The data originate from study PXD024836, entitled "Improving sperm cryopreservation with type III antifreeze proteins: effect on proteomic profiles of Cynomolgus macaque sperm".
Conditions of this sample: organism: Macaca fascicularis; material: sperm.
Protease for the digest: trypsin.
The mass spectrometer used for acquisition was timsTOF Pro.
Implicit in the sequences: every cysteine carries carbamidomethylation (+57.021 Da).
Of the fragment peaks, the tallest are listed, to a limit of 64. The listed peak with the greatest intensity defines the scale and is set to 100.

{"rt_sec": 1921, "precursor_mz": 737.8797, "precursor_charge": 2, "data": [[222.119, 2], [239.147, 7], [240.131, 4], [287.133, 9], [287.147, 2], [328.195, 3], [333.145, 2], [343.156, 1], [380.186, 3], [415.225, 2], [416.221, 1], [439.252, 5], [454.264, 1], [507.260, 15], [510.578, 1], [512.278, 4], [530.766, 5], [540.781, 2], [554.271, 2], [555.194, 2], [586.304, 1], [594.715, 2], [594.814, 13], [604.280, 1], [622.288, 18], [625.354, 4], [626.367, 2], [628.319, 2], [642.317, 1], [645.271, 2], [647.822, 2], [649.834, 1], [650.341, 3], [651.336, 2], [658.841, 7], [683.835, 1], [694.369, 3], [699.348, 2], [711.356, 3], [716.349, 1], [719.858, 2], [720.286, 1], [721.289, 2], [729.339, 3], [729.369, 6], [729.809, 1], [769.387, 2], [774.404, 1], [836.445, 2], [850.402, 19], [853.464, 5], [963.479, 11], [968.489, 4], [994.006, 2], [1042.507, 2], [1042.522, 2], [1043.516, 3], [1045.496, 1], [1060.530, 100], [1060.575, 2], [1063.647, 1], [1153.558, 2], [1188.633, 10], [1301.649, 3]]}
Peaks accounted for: {"507.260": "y4", "622.288": "y5 +D", "850.402": "y7 +LD", "963.479": "y8 +L", "1060.530": "y9 +P", "530.766": "y9++", "1188.633": "y10 +K", "594.814": "y10++", "658.841": "y11++ +Q", "694.369": "y12++ +A", "287.133": "b3 +SAQ", "415.225": "b4 +K", "512.278": "b5 +P", "625.354": "b6 +L", "853.464": "b8 +LD", "968.489": "b9 +D", "1153.558": "b11 +GQ", "604.280": "y5-H2O", "720.286": "y6-NH3", "1042.522": "y9-H2O", "1043.516": "y9-NH3", "586.304": "y10-NH3++", "649.834": "y11-H2O++", "650.341": "y11-NH3++", "836.445": "b8-NH3", "642.317": "b12-NH3++", "729.369": "p-NH3++", "328.195": "int. AQK", "439.252": "int. PLLD"}
Best candidate: SAQKPLLDDGQFR, probability 99%
Modifications: none
Formula: C64H103N19O21
Matched intensity: 78%
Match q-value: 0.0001
Precursor neutral mass: 1473.745 Da
Peptide ends: one end was not made by the enzyme